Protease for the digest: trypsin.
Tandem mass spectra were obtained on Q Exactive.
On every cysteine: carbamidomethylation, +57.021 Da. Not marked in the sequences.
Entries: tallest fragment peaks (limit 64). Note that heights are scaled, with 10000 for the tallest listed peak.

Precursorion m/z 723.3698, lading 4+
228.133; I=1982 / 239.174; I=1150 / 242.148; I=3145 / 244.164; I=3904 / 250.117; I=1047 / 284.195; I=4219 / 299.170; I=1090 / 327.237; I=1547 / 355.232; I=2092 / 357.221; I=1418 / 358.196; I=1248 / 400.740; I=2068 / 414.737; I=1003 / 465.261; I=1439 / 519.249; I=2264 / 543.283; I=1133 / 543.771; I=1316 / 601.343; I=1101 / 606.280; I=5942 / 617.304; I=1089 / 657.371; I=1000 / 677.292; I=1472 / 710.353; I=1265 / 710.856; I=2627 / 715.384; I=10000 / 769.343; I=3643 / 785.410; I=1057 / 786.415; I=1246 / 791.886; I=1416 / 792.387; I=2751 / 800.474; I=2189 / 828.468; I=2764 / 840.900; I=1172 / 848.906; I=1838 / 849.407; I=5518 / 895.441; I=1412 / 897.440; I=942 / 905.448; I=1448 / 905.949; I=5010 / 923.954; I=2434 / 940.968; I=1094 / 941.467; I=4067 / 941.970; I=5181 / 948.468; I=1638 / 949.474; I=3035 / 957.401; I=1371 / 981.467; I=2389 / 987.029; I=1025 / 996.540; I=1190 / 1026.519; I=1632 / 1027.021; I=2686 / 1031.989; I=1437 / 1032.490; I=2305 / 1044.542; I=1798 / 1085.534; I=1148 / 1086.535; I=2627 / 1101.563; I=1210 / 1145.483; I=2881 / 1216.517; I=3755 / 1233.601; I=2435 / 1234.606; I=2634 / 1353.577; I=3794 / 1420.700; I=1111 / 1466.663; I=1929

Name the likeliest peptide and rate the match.
- LSRPFNITDGPLLLHASTGMYSSQER, 99%

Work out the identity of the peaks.
int NI	228.133
b3	357.221
b6^2	358.196
b7^2	414.737
b8^2	465.261
y4	519.249
b5	601.343
y5	606.280
y12^2	677.292
b6	715.384
y6	769.343
a7	800.474
b7	828.468
y16^2	895.441
y24^3	897.440
y17^2	923.954
y8	957.401
y18^2	981.467
b19-H2O^2	987.029
y19^2	1031.989
y19^2+i	1032.490
b9	1044.542
b10	1101.563
y10	1145.483
y11	1216.517
y12	1353.577
y13	1466.663

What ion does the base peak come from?
What appears at m/z 715.384 is b6, namely the first 6 residues (LSRPFN), charge 1+.

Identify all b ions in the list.
b3, b5, b6, b7, b8, b9 and b10.

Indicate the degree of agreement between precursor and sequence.
The theoretical m/z is 723.3684, which gives an error of +2.0 ppm.

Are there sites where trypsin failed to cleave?
No missed cleavages.